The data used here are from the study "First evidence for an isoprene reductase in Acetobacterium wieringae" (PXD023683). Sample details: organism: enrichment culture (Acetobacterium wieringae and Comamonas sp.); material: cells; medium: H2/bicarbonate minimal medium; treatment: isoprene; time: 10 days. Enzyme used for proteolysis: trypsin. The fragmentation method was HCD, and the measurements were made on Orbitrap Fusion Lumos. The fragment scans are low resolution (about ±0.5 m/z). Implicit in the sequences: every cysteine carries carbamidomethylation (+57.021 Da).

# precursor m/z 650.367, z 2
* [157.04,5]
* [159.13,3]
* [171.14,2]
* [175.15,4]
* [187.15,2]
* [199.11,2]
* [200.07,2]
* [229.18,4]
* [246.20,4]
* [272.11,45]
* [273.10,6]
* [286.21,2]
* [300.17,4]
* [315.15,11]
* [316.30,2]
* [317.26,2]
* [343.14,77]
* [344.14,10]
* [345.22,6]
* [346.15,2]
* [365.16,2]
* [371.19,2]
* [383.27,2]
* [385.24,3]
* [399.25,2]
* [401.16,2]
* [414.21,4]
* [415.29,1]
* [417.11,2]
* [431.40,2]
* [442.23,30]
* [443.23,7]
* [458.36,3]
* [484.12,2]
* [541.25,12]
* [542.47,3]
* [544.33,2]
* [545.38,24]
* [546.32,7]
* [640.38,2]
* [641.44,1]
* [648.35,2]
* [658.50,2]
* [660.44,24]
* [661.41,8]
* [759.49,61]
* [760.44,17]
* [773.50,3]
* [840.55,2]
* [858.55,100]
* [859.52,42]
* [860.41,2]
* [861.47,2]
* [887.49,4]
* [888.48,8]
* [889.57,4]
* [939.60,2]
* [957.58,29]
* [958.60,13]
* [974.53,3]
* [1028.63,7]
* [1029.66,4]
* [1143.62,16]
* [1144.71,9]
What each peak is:
mz,ion
858.55,y(8)
343.14,b(3)
759.49,y(7)
272.11,b(2)
859.52,y(8) iso1
442.23,b(4)
957.58,y(9)
660.44,y(6)
545.38,y(5)
760.44,y(7) iso1
1143.62,y(11)
958.60,y(9) iso1
541.25,b(5)
315.15,a(3)
1144.71,y(11) iso1
661.41,y(6) iso1
443.23,b(4) iso1
1028.63,y(10)
546.32,y(5) iso1
345.22,y(3)
246.20,y(2)
229.18,y(2)-17
175.15,y(1)
1029.66,y(10) iso1
414.21,a(4)
458.36,y(4)
640.38,b(6)
939.60,y(9)-18
ID: [Carbamyl]-IDAVVVDSIVAR
Conf.: 90%
Competing matches: none in contention
Modifications: carbamylation on the N-terminus; Monoisotopic mass: 1298.7194 Da; Matched intensity: 85%; Observed mass: 1298.719 Da; Residues whose order the peaks leave open: none